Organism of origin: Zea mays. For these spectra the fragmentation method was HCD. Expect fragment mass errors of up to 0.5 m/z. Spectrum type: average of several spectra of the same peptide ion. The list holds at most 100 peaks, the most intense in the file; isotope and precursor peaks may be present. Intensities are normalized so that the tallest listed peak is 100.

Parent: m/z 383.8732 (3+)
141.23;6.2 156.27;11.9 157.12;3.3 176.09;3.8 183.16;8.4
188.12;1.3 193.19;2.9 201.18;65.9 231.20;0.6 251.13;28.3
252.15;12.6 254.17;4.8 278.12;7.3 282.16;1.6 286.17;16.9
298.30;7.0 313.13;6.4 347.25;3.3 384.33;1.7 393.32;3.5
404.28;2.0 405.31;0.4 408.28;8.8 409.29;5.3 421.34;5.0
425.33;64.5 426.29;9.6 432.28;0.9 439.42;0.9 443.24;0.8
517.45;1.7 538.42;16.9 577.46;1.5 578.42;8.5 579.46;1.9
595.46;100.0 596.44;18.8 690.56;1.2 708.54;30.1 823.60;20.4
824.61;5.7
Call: YYDLGILHR
Reliability: confident
Lower-ranked matches: none found
Modified residues: none; Formula: C54H80N14O14; Calculated mass: 1148.5978 Da; Bond coverage: 5 of 8; Order not shown by the fragments: L7-R9
Ion assignments: 278.12 (b4^2); 408.28 (y3-17); 425.33 (y3); 426.29 (y3 isotope); 538.42 (y4); 578.42 (y5-17); 579.46 (y5-17 isotope); 595.46 (y5); 596.44 (y5 isotope); 708.54 (y6); 823.60 (y7); 824.61 (y7 isotope)